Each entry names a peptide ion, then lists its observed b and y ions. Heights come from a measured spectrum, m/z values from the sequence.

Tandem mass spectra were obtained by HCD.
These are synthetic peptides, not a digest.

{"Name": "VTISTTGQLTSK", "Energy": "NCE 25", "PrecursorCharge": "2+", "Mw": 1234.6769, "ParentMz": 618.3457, "mz_values": [147.113, 201.123, 234.145, 314.207, 335.193, 401.239, 418.230, 448.277, 461.746, 502.287, 518.288, 568.812, 576.335, 633.357, 734.404, 788.415, 835.452, 901.499, 922.484, 1035.568, 1136.616], "intensity_values": [2, 46, 8, 3, 10, 9, 2, 4, 1, 1, 25, 6, 3, 26, 29, 1, 38, 1, 100, 53, 9], "ann": ["y1", "b2", "y2", "b3", "y3", "b4", "y8++", "y4", "y9++", "b5", "y10++", "y11++", "y5", "y6", "y7", "b8", "y8", "b9", "y9", "y10", "y11"]}

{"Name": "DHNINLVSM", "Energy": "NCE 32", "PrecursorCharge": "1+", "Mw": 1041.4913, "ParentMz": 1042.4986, "mz_values": [253.093, 367.136, 480.220, 594.263, 707.347, 806.416, 893.448], "intensity_values": [73, 100, 49, 62, 65, 21, 3], "ann": ["b2", "b3", "b4", "b5", "b6", "b7", "b8"]}

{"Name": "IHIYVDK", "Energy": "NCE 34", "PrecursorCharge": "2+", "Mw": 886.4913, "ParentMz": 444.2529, "mz_values": [147.113, 251.150, 262.140, 361.208, 364.234, 387.711, 524.271, 527.298, 626.366, 637.356, 774.414], "intensity_values": [44, 100, 54, 28, 24, 66, 39, 6, 6, 39, 9], "ann": ["y1", "b2", "y2", "y3", "b3", "y6++", "y4", "b4", "b5", "y5", "y6"]}

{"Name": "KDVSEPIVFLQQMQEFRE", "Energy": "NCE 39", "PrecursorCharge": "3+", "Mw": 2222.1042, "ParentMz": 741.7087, "mz_values": [148.060, 226.119, 244.129, 304.162, 328.666, 343.198, 430.230, 434.742, 451.230, 508.277, 559.272, 580.273, 656.325, 708.331, 769.409, 839.372, 868.477, 967.430, 1015.546, 1095.489, 1128.630, 1208.573, 1355.641], "intensity_values": [31, 6, 20, 38, 11, 26, 5, 6, 87, 5, 80, 47, 28, 68, 100, 91, 94, 72, 38, 50, 9, 15, 9], "ann": ["y1", "y3++", "b2", "y2", "b6++", "b3", "b4", "b8++", "y3", "b9++", "b5", "y4", "b6", "y5", "b7", "y6", "b8", "y7", "b9", "y8", "b10", "y9", "y10"]}

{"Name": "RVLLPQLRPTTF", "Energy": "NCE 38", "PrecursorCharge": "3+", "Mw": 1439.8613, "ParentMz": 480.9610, "mz_values": [166.086, 256.177, 267.134, 369.261, 465.234, 480.269, 482.345, 488.824, 537.351, 587.875, 621.336, 638.398, 707.456, 734.420, 820.540, 862.478, 959.531], "intensity_values": [100, 7, 10, 46, 4, 1, 74, 19, 4, 12, 10, 9, 9, 25, 3, 10, 9], "ann": ["y1", "b2", "y2", "b3", "y4", "y8++", "b4", "b8++", "b9++", "b10++", "y5", "b11++", "b6", "y6", "b7", "y7", "y8"]}

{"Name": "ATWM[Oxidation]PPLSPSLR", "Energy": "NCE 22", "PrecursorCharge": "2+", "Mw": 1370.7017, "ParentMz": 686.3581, "mz_values": [359.171, 433.758, 472.288, 506.207, 507.276, 559.320, 600.316, 603.260, 650.840, 769.457, 813.396, 866.509, 900.428, 1013.545], "intensity_values": [10, 15, 6, 41, 11, 4, 22, 2, 2, 7, 2, 100, 3, 7], "ann": ["b3", "y8++", "y4", "b4", "y9++", "y5", "y10++", "b5", "y11++", "y7", "b7", "y8", "b8", "y9"]}

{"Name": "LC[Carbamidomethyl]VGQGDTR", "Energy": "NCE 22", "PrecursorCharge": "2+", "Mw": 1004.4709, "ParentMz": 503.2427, "mz_values": [175.119, 274.122, 276.167, 366.685, 373.190, 391.194, 430.212, 446.701, 448.215, 558.270, 576.274, 633.295, 730.319, 732.363, 892.394], "intensity_values": [2, 76, 6, 3, 21, 2, 4, 26, 16, 6, 8, 71, 3, 100, 7], "ann": ["y1", "b2", "y2", "y7++", "b3", "y3", "b4", "y8++", "y4", "b5", "y5", "y6", "b7", "y7", "y8"]}

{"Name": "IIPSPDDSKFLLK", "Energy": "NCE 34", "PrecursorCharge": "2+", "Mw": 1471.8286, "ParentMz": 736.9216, "mz_values": [147.113, 227.175, 260.197, 373.281, 425.755, 483.269, 520.349, 531.795, 575.311, 623.838, 648.444, 680.380, 735.476, 850.503, 965.530, 1062.583, 1100.562, 1149.615, 1246.668], "intensity_values": [17, 11, 10, 4, 1, 4, 11, 100, 27, 23, 4, 1, 15, 15, 18, 57, 12, 18, 32], "ann": ["y1", "b2", "y2", "y3", "y7++", "y8++", "y4", "y9++", "y10++", "y11++", "y5", "y12++", "y6", "y7", "y8", "y9", "b10", "y10", "y11"]}

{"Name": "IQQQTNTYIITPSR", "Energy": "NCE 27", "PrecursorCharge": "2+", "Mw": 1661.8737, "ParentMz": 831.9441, "mz_values": [175.119, 242.150, 262.151, 359.204, 370.208, 460.251, 498.267, 573.336, 599.315, 686.420, 711.373, 775.402, 849.483, 950.531, 977.469, 1064.573, 1090.553, 1165.621, 1203.637, 1293.680, 1304.684, 1421.738], "intensity_values": [5, 49, 3, 78, 16, 100, 8, 46, 4, 31, 9, 5, 25, 23, 5, 37, 4, 61, 7, 50, 3, 61], "ann": ["y1", "b2", "y2", "y3", "b3", "y4", "b4", "y5", "b5", "y6", "y12++", "y13++", "y7", "y8", "b8", "y9", "b9", "y10", "b10", "y11", "b11", "y12"]}

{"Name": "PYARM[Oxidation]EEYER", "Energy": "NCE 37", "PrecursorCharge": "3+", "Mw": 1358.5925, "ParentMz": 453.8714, "mz_values": [175.119, 261.123, 304.162, 467.225, 550.245, 596.267, 631.777, 725.310], "intensity_values": [100, 10, 10, 50, 25, 30, 30, 25], "ann": ["y1", "b2", "y2", "y3", "y8++", "y4", "y9++", "y5"]}

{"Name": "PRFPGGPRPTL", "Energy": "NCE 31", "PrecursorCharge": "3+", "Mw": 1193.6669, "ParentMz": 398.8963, "mz_values": [132.102, 201.118, 233.150, 254.161, 278.156, 292.182, 306.666, 330.202, 355.193, 397.730, 401.230, 433.243, 481.770, 486.303, 532.293, 549.314, 555.304, 583.356, 612.325, 640.378, 697.399, 794.452], "intensity_values": [34, 12, 4, 100, 23, 8, 4, 16, 3, 7, 86, 63, 10, 14, 37, 15, 16, 56, 32, 46, 59, 8], "ann": ["y1", "b3++", "y2", "b2", "b5++", "y5++", "b6++", "y3", "b7++", "y8++", "b3", "b8++", "b9++", "y4", "b10++", "y10++", "b5", "y5", "b6", "y6", "y7", "y8"]}

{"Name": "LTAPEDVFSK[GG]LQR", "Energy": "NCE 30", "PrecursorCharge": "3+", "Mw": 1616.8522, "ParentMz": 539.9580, "mz_values": [175.119, 215.139, 303.178, 329.703, 373.219, 416.262, 446.754, 496.288, 553.801, 618.323, 627.298, 658.399, 666.849, 702.367, 726.367, 745.432, 752.891, 892.500, 991.568, 1106.595, 1235.638, 1332.691], "intensity_values": [8, 18, 9, 2, 5, 13, 5, 3, 2, 3, 3, 7, 100, 43, 2, 29, 4, 32, 7, 12, 4, 2], "ann": ["y1", "b2", "y2", "y4++", "y5++", "y3", "y6++", "y7++", "y8++", "y9++", "b6", "y4", "y10++", "y11++", "b7", "y5", "y12++", "y6", "y7", "y8", "y9", "y10"]}